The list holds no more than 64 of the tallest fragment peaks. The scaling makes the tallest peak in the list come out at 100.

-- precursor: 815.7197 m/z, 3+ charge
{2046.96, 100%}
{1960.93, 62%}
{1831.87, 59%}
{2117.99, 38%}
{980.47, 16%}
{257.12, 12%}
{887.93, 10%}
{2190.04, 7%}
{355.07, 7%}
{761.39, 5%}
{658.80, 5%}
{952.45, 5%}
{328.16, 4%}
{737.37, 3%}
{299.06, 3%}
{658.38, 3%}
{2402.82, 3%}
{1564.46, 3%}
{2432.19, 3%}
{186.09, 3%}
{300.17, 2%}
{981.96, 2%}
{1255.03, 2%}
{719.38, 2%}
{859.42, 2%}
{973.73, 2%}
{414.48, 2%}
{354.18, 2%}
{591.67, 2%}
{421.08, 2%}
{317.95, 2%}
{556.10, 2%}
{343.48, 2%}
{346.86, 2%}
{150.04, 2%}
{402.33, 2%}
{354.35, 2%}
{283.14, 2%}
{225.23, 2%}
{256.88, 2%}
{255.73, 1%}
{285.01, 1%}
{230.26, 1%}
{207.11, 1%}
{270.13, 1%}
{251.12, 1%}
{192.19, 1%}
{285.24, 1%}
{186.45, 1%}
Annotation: 761.39 = y_9, 859.42 = y_20 2+, 887.93 = y_21 2+, 1831.87 = y_22, 980.47 = y_24 2+, 2046.96 = y_25, 2117.99 = y_26, 257.12 = b_3, 328.16 = b_4, 300.17 = a_4, 186.09 = internal-AN
Call: AANAASGAGGSSAAAGSRPGDGGSLGSGAR (confidence 90%)
Mods: none
Elemental formula: C94H157N37O40
Calculated monoisotopic mass: 2444.1389 Da
Mass error: -0.6 ppm
Intensity explained: 63%
Observed mass: 2444.137 Da

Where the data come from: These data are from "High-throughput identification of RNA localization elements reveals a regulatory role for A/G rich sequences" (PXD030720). Origin (species): Mus musculus. Sample details: material: RNA pull-down eluate from differentiated neuronal cell lysate; extract: desthiobiotinylated RNA affinity purification. Proteolysis was carried out with trypsin. Instrument: Q Exactive HF. Multiply charged fragments may be listed at their singly charged m/z, since the data were charge-deconvoluted.